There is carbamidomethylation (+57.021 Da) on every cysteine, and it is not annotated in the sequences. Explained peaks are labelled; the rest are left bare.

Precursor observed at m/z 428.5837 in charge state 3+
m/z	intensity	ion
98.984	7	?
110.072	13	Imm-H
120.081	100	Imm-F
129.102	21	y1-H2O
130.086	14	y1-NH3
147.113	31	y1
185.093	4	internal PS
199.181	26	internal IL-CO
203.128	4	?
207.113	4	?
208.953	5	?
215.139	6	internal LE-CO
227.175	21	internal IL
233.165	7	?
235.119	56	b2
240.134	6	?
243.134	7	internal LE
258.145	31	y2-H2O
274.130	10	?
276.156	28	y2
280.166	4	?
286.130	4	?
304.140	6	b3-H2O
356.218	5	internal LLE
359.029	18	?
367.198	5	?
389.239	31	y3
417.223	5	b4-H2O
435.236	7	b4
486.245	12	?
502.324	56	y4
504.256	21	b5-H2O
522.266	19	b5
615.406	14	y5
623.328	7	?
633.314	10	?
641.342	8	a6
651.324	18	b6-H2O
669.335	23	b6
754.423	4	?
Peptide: HPSLSFILLEK 99%
Precursor error: +0.6 ppm | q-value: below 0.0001 | Species: Dicentrarchus labrax | Observed mass: 1282.729 Da | Residues the ladder does not order: H1-P2, S3-L4

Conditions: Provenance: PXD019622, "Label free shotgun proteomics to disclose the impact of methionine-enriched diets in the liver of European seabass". Taxon: Dicentrarchus labrax. Sample conditions: material: liver; time: 85 days of feeding. The proteins were cleaved with trypsin. Instrument = Q Exactive.